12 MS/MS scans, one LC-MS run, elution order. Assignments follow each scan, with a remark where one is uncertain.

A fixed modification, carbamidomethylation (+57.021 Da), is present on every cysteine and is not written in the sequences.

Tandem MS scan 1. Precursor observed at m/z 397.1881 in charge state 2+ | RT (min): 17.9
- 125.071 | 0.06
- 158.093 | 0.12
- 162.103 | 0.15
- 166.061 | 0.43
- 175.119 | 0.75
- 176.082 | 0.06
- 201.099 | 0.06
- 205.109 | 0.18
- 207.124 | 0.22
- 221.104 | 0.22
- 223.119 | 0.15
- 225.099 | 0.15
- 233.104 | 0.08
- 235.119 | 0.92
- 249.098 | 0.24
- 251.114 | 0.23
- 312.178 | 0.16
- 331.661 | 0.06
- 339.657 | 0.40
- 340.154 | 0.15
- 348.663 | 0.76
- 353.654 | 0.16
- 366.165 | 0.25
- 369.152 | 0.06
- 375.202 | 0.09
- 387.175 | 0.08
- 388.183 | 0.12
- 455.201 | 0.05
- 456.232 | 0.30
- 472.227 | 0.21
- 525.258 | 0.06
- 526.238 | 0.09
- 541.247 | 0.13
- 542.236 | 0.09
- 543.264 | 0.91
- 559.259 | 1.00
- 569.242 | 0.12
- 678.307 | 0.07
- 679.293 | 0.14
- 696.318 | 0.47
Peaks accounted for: none made
Call: unassigned

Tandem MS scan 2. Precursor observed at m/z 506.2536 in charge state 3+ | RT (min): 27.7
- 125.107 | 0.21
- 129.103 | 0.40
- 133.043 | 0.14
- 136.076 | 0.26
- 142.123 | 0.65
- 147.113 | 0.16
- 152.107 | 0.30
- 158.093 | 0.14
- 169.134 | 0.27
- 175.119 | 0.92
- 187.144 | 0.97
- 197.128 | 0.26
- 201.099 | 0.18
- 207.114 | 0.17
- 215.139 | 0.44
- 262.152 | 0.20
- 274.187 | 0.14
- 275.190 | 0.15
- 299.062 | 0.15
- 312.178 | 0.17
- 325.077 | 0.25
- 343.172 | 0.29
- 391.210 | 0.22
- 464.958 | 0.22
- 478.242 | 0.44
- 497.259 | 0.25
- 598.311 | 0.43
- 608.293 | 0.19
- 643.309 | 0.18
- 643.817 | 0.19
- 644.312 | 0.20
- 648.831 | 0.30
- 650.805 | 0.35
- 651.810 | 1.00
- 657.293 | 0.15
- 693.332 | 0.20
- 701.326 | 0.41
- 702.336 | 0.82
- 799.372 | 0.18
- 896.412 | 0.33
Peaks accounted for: [(175.12, "y1 +R"), (312.18, "y2 +H"), (497.26, "y4 +AN"), (657.29, "y5 +C"), (608.29, "y10++"), (651.81, "y11++ +S"), (702.34, "y12++ +T"), (215.14, "b2 +LT"), (158.09, "y1-NH3"), (693.33, "y12-H2O++"), (197.13, "b2-H2O"), (187.14, "a2"), (391.21, "internal-SFR"), (133.04, "C(cam) immonium")]
Call: LTSFRP[Oxidation]AACANHR 45%

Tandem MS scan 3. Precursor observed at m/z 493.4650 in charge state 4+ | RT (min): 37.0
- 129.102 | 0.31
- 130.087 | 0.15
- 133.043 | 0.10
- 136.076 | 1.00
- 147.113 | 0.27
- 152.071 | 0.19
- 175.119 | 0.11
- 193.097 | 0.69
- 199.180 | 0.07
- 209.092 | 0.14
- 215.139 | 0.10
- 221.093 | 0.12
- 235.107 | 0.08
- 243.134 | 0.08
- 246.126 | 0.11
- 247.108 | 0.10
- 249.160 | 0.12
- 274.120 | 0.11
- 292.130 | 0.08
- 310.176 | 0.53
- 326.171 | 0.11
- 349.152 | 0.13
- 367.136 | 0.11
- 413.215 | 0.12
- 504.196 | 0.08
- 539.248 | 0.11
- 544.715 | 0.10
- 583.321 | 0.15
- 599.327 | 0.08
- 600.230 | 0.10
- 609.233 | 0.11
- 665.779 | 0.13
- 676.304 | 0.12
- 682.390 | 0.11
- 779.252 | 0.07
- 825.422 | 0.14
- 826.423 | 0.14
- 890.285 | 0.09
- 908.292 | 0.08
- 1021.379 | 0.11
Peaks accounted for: none made
Call: unknown

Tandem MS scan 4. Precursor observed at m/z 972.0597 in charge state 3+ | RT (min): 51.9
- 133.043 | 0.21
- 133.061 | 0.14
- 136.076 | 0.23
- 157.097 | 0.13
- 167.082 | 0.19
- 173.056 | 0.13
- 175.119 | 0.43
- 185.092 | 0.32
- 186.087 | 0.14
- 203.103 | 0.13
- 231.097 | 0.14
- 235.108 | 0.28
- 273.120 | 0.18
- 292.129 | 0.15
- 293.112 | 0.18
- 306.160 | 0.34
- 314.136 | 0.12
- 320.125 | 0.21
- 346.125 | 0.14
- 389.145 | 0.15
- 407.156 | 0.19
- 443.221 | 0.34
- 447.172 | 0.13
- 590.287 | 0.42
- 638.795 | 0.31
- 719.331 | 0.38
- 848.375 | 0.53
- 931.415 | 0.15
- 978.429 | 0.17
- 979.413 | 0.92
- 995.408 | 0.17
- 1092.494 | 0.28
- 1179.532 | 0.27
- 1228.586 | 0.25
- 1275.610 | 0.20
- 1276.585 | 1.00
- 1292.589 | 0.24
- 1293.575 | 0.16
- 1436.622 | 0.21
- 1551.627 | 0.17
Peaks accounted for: [(175.12, "y1 +R"), (306.16, "y2 +M"), (443.22, "y3 +H"), (590.29, "y4 +F"), (719.33, "y5 +Q[Deamidated]"), (848.38, "y6 +E"), (979.41, "y7 +M"), (1092.49, "y8 +I"), (1179.53, "y9 +S"), (1276.59, "y10 +P"), (638.80, "y10++"), (1436.62, "y11 +C"), (173.06, "b2 +GD"), (320.13, "b3 +F"), (407.16, "b4 +S"), (389.15, "b4-H2O"), (292.13, "a3"), (157.10, "internal-PS-CO"), (167.08, "internal-PS-H2O"), (185.09, "internal-PS"), (186.09, "internal-GQ"), (203.10, "internal-TT"), (231.10, "internal-ET"), (235.11, "internal-FS"), (273.12, "internal-SGQ"), (293.11, "internal-YE"), (346.13, "internal-TED"), (447.17, "internal-TTED"), (133.04, "C(cam) immonium"), (136.08, "Y immonium")]
Call: GDFSGQM[Oxidation]YETTEDCPSIMEQ[Deamidated]FHMR at M+1 90%
Explained intensity: 83%; Organism: Homo sapiens

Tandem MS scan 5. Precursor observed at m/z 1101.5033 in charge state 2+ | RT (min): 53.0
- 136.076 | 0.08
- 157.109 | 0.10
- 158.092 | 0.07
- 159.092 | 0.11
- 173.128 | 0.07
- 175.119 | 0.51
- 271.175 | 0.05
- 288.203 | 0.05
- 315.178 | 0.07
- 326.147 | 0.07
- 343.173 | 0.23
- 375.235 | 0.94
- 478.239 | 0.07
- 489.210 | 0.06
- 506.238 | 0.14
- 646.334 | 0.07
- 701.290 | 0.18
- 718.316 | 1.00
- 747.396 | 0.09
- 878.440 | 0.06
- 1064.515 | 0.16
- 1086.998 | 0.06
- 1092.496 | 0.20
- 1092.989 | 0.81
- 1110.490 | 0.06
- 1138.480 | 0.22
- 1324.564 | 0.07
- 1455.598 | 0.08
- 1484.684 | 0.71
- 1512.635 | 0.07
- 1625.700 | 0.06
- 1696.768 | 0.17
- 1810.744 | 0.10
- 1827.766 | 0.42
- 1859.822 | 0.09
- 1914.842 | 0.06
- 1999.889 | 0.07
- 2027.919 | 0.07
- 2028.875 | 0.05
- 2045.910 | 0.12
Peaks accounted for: [(175.12, "y1 +R"), (288.20, "y2 +I"), (375.24, "y3 +S"), (747.40, "y7"), (878.44, "y8 +M"), (1064.52, "y9 +W"), (1484.68, "y12 +YQQ[Deamidated]"), (1696.77, "y14 +PD"), (1859.82, "y15 +Y"), (2045.91, "y17 +GE"), (343.17, "b3 +RGE"), (506.24, "b4 +Y"), (718.32, "b6 +PD"), (1138.48, "b9 +YQQ[Deamidated]"), (1324.56, "b10 +W"), (1455.60, "b11 +M"), (1512.64, "b12 +G"), (1625.70, "b13 +L"), (1827.77, "b15 +SD"), (157.11, "y1-H2O"), (158.09, "y1-NH3"), (271.18, "y2-NH3"), (2028.88, "y17-NH3"), (326.15, "b3-NH3"), (489.21, "b4-NH3"), (701.29, "b6-NH3"), (1810.74, "b15-NH3"), (315.18, "a3"), (478.24, "a4"), (1110.49, "a9"), (1092.50, "parent-H2O++"), (1092.99, "parent-NH3++"), (136.08, "Y immonium"), (159.09, "W immonium")]
Call: RGEYPDYQQ[Deamidated]WMGLSDSIR 70%; RGEYPDYQ[Deamidated]QWMGLSDSIR 30%
Too few site-determining ions to place the modification firmly.

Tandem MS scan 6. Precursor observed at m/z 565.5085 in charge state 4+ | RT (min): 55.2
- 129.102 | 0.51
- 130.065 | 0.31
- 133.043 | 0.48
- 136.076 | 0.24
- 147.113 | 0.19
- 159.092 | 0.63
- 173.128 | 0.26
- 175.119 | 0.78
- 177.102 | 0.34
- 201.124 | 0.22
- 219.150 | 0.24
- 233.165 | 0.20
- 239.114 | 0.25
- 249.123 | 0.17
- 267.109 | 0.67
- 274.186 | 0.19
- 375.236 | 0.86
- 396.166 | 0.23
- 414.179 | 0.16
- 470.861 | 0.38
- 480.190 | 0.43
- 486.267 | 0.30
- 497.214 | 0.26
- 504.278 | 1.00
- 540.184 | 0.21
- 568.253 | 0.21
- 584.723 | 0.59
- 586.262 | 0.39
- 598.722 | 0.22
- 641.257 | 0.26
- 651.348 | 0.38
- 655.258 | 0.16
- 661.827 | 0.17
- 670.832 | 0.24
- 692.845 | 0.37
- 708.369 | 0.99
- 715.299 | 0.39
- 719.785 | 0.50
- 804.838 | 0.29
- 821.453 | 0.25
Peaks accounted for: none made
Call: no peptide assigned

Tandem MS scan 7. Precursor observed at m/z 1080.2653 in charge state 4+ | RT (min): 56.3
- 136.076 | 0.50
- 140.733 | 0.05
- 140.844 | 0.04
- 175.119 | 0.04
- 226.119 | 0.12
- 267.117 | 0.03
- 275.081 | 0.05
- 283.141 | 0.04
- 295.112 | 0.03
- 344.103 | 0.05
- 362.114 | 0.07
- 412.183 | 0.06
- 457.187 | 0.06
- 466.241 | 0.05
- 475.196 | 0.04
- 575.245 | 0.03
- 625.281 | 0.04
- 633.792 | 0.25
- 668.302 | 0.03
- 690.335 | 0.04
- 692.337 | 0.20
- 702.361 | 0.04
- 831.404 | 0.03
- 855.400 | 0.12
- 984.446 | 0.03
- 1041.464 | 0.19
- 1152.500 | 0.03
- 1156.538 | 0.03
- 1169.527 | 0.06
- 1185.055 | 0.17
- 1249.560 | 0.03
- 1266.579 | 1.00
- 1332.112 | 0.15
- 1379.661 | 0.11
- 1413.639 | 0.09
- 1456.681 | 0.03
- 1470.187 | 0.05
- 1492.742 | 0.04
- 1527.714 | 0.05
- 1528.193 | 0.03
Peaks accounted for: [(175.12, "y1 +R"), (466.24, "y3 +YQ"), (692.34, "y5 +PE"), (855.40, "y6 +Y"), (984.45, "y7 +E"), (1041.46, "y8 +G"), (1169.53, "y9 +Q"), (1266.58, "y10 +P"), (633.79, "y10++"), (1379.66, "y11 +L"), (690.34, "y11++"), (1492.74, "y12 +I"), (1527.71, "y25++"), (275.08, "b2 +CN"), (362.11, "b3 +S"), (475.20, "b4 +I"), (702.36, "b6 +KV"), (831.40, "b7 +E"), (668.30, "b12++"), (1156.54, "b20++"), (1185.06, "b21++ +G"), (1332.11, "b23++ +YM"), (1413.64, "b24++ +Y"), (1470.19, "b25++ +I"), (1152.50, "y9-NH3"), (1249.56, "y10-NH3"), (625.28, "y10-NH3++"), (344.10, "b3-H2O"), (457.19, "b4-H2O"), (226.12, "internal-PQ"), (267.12, "internal-YM-CO"), (283.14, "internal-PQG"), (295.11, "internal-YM"), (412.18, "internal-PQGE"), (575.25, "internal-PQGEY"), (136.08, "Y immonium")]
Call: CNSIKVEGGTW[Dioxidation]AVYERPNFAGYMYILPQGEYPEYQR 80%

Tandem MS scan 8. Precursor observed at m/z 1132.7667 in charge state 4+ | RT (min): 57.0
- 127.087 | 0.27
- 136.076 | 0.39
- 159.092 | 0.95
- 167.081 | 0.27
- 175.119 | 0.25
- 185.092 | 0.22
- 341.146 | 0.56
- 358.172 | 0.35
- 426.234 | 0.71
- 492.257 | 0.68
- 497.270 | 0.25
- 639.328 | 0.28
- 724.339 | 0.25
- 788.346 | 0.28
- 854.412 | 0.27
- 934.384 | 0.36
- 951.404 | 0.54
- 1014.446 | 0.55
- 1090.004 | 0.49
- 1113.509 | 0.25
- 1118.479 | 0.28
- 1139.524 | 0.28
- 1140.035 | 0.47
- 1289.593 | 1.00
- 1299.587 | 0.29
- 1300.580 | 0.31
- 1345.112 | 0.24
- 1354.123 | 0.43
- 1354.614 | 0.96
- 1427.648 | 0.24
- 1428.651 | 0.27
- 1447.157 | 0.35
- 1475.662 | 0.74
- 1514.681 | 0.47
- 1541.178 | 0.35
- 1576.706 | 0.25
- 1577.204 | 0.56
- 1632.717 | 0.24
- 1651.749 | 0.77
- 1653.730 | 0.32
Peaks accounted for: [(175.12, "y1 +R"), (492.26, "y4 +PGY"), (639.33, "y5 +F"), (854.41, "y7 +SQ"), (1014.45, "y8 +C"), (1113.51, "y9 +V"), (1299.59, "y10 +W"), (1427.65, "y12 +GA"), (1514.68, "y13 +S"), (1651.75, "y14 +H"), (1090.00, "y19++"), (1139.52, "y20++ +V"), (1289.59, "y23++ +GNE"), (1354.12, "y24++ +E"), (1447.16, "y25++ +W"), (1475.66, "y26++ +G"), (1541.18, "y27++ +M"), (1576.71, "y28++ +A"), (358.17, "b3 +K[Carbamyl]GE"), (788.35, "b7"), (951.40, "b8 +Y"), (724.34, "b13++"), (1345.11, "y24-H2O++"), (341.15, "b3-NH3"), (934.38, "b8-NH3"), (1118.48, "b10-NH3"), (167.08, "internal-PS-H2O"), (185.09, "internal-PS"), (426.23, "internal-PSLQ"), (497.27, "internal-PSLQA"), (136.08, "Y immonium"), (159.09, "W immonium"), (1140.04, "y20++ iso1"), (1300.58, "y10 iso1"), (1354.61, "y24++ iso1"), (1428.65, "y12 iso1"), (1577.20, "y28++ iso1")]
Call: K[Carbamyl]GELSDDYPSLQAMGWEGNEVGSFHVHSGAWVCSQFPGYR 45%; [Carbamyl]-KGELSDDYPSLQAMGWEGNEVGSFHVHSGAWVCSQFPGYR 45%
Too few site-determining ions to place the modification firmly.
Organism: Homo sapiens

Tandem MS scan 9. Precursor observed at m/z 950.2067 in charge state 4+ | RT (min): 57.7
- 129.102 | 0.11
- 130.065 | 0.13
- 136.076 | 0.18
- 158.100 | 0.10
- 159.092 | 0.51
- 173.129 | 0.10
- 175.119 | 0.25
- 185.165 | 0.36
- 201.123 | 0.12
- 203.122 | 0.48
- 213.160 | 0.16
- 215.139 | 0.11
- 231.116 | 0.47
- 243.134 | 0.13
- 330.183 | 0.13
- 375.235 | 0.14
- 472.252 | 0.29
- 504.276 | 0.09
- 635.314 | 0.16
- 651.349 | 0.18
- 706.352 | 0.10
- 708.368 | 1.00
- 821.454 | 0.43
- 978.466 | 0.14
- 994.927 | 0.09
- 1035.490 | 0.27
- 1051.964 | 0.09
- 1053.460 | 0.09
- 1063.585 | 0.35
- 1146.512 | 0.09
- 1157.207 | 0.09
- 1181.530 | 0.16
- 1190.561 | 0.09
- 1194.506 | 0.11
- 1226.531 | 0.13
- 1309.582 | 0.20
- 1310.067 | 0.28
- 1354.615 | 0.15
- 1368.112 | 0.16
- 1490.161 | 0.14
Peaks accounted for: [(175.12, "y1 +R"), (375.24, "y3 +TV"), (504.28, "y4 +E"), (651.35, "y5 +F"), (708.37, "y6 +G"), (821.45, "y7 +L"), (1063.59, "y9 +LE"), (231.12, "b2 +MV"), (330.18, "b3 +V"), (1146.51, "b19++"), (1226.53, "b20++ +C"), (1368.11, "b23++ +PSV"), (1310.07, "b22-NH3++"), (203.12, "a2"), (173.13, "internal-TV-CO"), (185.17, "internal-VL-CO"), (201.12, "internal-TV"), (213.16, "internal-VL"), (215.14, "internal-LE-CO"), (243.13, "internal-LE"), (159.09, "W immonium")]
Call: MVVWDEDGFQ[Deamidated]GRRHEFTAECPSVLELGFETVR 65%

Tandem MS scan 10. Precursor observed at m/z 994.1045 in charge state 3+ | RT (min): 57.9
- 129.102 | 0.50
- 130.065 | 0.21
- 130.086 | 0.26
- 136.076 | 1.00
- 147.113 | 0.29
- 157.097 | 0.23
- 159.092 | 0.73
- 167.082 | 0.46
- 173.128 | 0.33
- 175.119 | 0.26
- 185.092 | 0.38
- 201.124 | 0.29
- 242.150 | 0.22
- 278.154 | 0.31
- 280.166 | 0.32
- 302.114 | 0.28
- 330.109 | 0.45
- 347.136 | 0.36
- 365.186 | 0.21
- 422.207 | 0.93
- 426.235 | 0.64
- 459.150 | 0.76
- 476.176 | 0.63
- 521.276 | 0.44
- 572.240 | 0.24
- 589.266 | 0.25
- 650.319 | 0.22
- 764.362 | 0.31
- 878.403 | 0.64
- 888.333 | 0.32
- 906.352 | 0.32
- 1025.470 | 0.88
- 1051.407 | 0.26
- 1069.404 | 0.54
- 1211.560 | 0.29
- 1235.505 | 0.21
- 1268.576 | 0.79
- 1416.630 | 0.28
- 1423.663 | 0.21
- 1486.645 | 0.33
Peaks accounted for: [(147.11, "y1 +K"), (278.15, "y2 +M"), (365.19, "y3 +S"), (422.21, "y4 +G"), (521.28, "y5 +V"), (650.32, "y6 +E"), (764.36, "y7 +N"), (878.40, "y8 +N"), (1025.47, "y9 +F"), (1211.56, "y10 +W"), (1268.58, "y11 +G"), (1486.65, "y13 +AM[Oxidation]"), (347.14, "b2 +QW[Dioxidation]"), (476.18, "b3 +E"), (589.27, "b4 +I"), (906.35, "b7 +SDD"), (1069.40, "b8 +Y"), (129.10, "y1-H2O"), (130.09, "y1-NH3"), (330.11, "b2-NH3"), (459.15, "b3-NH3"), (572.24, "b4-NH3"), (888.33, "b7-H2O"), (1051.41, "b8-H2O"), (157.10, "internal-VG"), (167.08, "internal-PS-H2O"), (173.13, "internal-IS-CO"), (185.09, "internal-PS"), (201.12, "internal-IS"), (242.15, "internal-LQ"), (426.24, "internal-PSLQ"), (136.08, "Y immonium"), (159.09, "W immonium")]
Call: QW[Dioxidation]EISDDYPSLQAM[Oxidation]GWFNNEVGSMK 85%
Explained intensity: 89%; Organism: Homo sapiens

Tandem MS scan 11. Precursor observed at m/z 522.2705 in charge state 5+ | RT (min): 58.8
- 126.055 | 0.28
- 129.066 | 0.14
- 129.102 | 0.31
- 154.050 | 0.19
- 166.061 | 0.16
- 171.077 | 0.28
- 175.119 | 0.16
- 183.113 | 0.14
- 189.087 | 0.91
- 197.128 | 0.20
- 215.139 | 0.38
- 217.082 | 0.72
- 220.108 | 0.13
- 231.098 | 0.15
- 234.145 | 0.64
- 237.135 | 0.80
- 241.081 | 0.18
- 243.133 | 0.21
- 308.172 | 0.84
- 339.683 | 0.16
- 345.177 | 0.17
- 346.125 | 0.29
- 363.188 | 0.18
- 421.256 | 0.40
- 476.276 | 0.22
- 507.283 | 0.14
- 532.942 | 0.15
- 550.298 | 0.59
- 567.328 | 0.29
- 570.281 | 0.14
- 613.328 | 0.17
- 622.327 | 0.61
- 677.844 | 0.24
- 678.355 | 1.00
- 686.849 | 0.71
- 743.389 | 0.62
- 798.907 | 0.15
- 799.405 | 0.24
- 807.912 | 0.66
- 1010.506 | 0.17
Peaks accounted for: [(234.15, "y2 +SK"), (363.19, "y3 +E"), (476.28, "y4 +L"), (613.33, "y5 +H"), (507.28, "y8++ +LRM"), (622.33, "y10++ +TQ[Deamidated]"), (686.85, "y11++ +E"), (743.39, "y12++ +L"), (807.91, "y13++ +E"), (237.14, "b2 +VH"), (308.17, "b3 +A"), (421.26, "b4 +L"), (550.30, "b5 +E"), (678.36, "b6 +Q"), (339.68, "b6++"), (129.10, "y1-H2O"), (345.18, "y3-H2O"), (677.84, "y11-H2O++"), (798.91, "y13-H2O++"), (799.41, "y13-NH3++"), (189.09, "internal-ES-CO"), (215.14, "internal-LE-CO"), (217.08, "internal-ES"), (231.10, "internal-ET"), (243.13, "internal-LE")]
Call: VHALEQVSQELETQ[Deamidated]LRMHLESK at M+1 65%; VHALEQVSQ[Deamidated]ELETQ[Deamidated]LRMHLESK 25%
The extra dalton could be deamidation or an isotope peak.
Organism: Homo sapiens

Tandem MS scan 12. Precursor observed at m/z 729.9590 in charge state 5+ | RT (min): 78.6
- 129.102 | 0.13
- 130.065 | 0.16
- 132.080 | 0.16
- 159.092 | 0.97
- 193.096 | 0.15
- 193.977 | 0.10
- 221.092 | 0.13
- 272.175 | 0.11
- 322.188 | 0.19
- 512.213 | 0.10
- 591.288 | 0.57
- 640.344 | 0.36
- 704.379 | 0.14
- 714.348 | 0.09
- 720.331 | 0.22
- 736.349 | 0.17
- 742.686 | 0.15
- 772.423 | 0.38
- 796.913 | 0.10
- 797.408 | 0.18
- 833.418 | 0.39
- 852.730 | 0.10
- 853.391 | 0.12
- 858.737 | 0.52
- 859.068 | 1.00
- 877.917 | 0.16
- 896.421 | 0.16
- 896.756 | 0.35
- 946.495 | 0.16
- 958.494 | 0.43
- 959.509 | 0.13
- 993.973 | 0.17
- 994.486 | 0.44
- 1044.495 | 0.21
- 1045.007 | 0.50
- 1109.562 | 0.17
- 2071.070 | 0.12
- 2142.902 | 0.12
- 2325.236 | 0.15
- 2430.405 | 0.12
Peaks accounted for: [(272.18, "y2 +PR"), (640.34, "y10++"), (704.38, "y11++ +Q"), (797.41, "y13++ +GQ[Deamidated]"), (994.49, "y16++ +SFC"), (1045.01, "y17++ +T"), (742.69, "y18+++ +H"), (859.07, "y21+++ +GYE"), (896.76, "y22+++ +I"), (772.42, "b8"), (958.49, "b9 +W"), (193.10, "internal-GY-CO"), (221.09, "internal-GY"), (159.09, "W immonium")]
Call: SLKVESGAWIGYEHTSFCGQ[Deamidated]QFILERGEYPR 45%; SLKVESGAWIGYEHTSFCGQQFILERGEYPR at M+1 40%; SLKVESGAWIGYEHTSFCGQQ[Deamidated]FILERGEYPR 5%
Organism: Homo sapiens

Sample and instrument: Species of origin: Homo sapiens. Sample details: material: lens fiber cells; extract: urea-soluble fraction; lens region: inner nucleus. The sample was digested using trypsin. For these measurements the instrument was Q Exactive and fragmentation was done by HCD.